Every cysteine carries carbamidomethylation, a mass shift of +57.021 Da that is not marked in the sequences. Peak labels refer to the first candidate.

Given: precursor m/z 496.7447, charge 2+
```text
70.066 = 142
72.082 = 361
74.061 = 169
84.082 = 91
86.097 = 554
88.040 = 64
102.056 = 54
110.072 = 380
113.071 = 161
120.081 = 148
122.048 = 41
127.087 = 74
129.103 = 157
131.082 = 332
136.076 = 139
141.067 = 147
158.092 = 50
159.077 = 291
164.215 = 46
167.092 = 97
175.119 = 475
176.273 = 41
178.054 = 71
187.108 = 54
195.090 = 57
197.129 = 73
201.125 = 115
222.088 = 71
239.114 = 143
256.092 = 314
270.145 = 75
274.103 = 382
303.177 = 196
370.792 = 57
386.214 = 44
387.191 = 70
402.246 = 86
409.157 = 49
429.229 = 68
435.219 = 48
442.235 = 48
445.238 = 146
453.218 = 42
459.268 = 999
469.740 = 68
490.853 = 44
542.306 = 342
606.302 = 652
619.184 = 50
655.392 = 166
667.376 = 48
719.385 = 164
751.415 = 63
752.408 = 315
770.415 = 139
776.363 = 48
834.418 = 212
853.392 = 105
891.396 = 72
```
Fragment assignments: y(1) = 175.119, y(2) = 303.177, y(3) = 402.246, y(4) = 459.268, y(5) = 606.302, y(6) = 719.385, y(7) = 834.418, b(2) = 159.077, b(3) = 274.103, b(4) = 387.191, y(1)-NH3 = 158.092, y(5)-CH4SO = 542.306, y(6)-CH4SO = 655.392, y(7)-CH4SO = 770.415, b(2)-H2O = 141.067, b(3)-H2O = 256.092, a(2) = 131.082, imm(V) = 72.082, imm(L/I) = 86.097, imm(D) = 88.040
Rank 1: ASDLM[+15.9949]GVQR (confidence 99%)
Chemical formula: C39H69N13O15S | Share of listed intensity explained: 62% | Backbone bonds with an ion: 7 of 8 | Precursor neutral mass: 991.475 Da

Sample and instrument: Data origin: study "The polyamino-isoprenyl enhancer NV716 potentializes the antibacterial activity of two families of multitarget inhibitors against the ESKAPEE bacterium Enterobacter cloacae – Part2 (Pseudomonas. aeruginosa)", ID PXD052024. The origin of the sample is Pseudomonas aeruginosa BWHPSA046. Conditions of this sample: strain: PAO1; material: total cell lysate; extract: streptavidin enrichment of desthiobiotin-clicked proteins. The proteins underwent trypsin digestion. Measured on Q Exactive Plus. Multiply charged fragments may be listed at their singly charged m/z, since the data were charge-deconvoluted.